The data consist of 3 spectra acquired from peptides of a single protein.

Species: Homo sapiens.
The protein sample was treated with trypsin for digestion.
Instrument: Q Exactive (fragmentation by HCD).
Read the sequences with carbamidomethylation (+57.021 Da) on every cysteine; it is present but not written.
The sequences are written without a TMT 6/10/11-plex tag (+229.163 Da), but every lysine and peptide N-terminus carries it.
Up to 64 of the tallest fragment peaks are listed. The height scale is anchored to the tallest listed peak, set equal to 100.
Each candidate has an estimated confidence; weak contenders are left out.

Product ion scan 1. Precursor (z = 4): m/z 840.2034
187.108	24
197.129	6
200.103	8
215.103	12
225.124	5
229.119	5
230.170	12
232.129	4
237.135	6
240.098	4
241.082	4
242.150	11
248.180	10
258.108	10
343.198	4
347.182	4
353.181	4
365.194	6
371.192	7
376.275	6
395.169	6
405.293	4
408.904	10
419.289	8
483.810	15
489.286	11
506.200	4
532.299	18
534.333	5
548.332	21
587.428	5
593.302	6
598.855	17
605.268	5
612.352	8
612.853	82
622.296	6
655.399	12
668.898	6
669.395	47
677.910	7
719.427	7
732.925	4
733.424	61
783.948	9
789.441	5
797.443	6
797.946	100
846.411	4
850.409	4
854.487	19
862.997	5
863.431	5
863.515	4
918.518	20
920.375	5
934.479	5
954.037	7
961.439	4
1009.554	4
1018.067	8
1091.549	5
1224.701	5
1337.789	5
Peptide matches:
#1 KLHEEEIQELQAQIQEQHVQIDVD - high
Fragment assignments: [(587.428, "b1 +K"), (419.289, "b3++ +LH"), (483.810, "b4++ +E"), (548.332, "b5++ +E"), (1224.701, "b6 +E"), (612.853, "b6++"), (408.904, "b6+++"), (1337.789, "b7 +I"), (669.395, "b7++"), (733.424, "b8++ +Q"), (489.286, "b8+++"), (797.946, "b9++ +E"), (532.299, "b9+++"), (854.487, "b10++ +L"), (918.518, "b11++ +Q"), (954.037, "b12++ +A"), (1018.067, "b13++ +Q"), (215.103, "y2-H2O"), (1009.554, "b13-NH3++"), (200.103, "int. QA"), (229.119, "int. ID"), (237.135, "int. HV"), (240.098, "int. QE-H2O"), (242.150, "int. IQ"), (258.108, "int. QE"), (353.181, "int. EIQ-H2O"), (365.194, "int. QHV"), (371.192, "int. EIQ"), (395.169, "int. EQH"), (230.170, "tag ion")]

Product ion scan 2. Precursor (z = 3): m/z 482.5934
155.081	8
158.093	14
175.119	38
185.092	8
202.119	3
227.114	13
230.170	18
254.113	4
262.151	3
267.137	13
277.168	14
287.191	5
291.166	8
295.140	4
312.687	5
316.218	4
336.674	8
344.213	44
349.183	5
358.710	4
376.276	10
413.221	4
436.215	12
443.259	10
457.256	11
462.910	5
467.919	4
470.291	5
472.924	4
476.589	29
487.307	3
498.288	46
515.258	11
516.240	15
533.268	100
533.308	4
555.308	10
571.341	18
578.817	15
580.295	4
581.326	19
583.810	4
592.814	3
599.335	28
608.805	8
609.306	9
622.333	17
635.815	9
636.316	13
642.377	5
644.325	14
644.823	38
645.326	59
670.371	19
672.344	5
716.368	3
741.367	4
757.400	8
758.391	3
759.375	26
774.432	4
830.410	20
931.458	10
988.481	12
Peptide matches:
#1 GGPGTASRPSSSR - very high
Fragment assignments: [(175.119, "y1 +R"), (262.151, "y2 +S"), (349.183, "y3 +S"), (436.215, "y4 +S"), (533.268, "y5 +P"), (267.137, "y5++"), (580.295, "y12++"), (287.191, "b1 +G"), (344.213, "b2 +G"), (498.288, "b4 +PG"), (599.335, "b5 +T"), (670.371, "b6 +A"), (757.400, "b7 +S"), (457.256, "b8++ +R"), (592.814, "b11++ +PSS"), (158.093, "y1-NH3"), (515.258, "y5-H2O"), (516.240, "y5-NH3"), (672.344, "y6-NH3"), (336.674, "y6-NH3++"), (758.391, "y7-H2O"), (759.375, "y7-NH3"), (830.410, "y8-NH3"), (931.458, "y9-NH3"), (988.481, "y10-NH3"), (581.326, "b5-H2O"), (583.810, "b11-H2O++"), (316.218, "a2"), (470.291, "a4"), (571.341, "a5"), (642.377, "a6"), (476.589, "precursor-H2O+++"), (155.081, "int. GP"), (185.092, "int. PS"), (230.170, "tag ion")]

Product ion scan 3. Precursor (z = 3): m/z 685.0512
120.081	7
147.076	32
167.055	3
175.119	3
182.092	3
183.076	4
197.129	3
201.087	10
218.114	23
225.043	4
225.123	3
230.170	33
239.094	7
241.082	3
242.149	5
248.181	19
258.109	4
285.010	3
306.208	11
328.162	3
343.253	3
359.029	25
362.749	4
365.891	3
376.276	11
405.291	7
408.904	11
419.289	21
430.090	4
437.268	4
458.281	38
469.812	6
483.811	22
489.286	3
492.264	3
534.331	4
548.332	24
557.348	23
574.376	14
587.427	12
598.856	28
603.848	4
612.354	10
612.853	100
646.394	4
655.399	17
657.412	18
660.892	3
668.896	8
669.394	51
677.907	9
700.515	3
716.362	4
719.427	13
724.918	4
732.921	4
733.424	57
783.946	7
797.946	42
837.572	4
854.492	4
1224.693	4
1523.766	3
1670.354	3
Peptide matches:
#1 KLHEEEIQELQAQ - very high
Fragment assignments: [(147.076, "y1 +Q"), (218.114, "y2 +A"), (716.362, "y6"), (587.427, "b1 +K"), (700.515, "b2 +L"), (837.572, "b3 +H"), (419.289, "b3++"), (483.811, "b4++ +E"), (548.332, "b5++ +E"), (1224.693, "b6 +E"), (612.853, "b6++"), (669.394, "b7++ +I"), (733.424, "b8++ +Q"), (797.946, "b9++ +E"), (854.492, "b10++ +L"), (201.087, "y2-NH3"), (328.162, "y3-H2O"), (603.848, "b6-H2O++"), (724.918, "b8-NH3++"), (242.149, "int. IQ"), (258.109, "int. QE"), (230.170, "tag ion")]

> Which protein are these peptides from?
Vimentin (VIM, P08670).

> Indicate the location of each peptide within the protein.
GGPGTASRPSSSR (16-28), KLHEEEIQELQAQ (236-248), KLHEEEIQELQAQIQEQHVQIDVD (236-259).

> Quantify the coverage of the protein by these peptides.
They account for 37 of the protein's 466 residues (8%).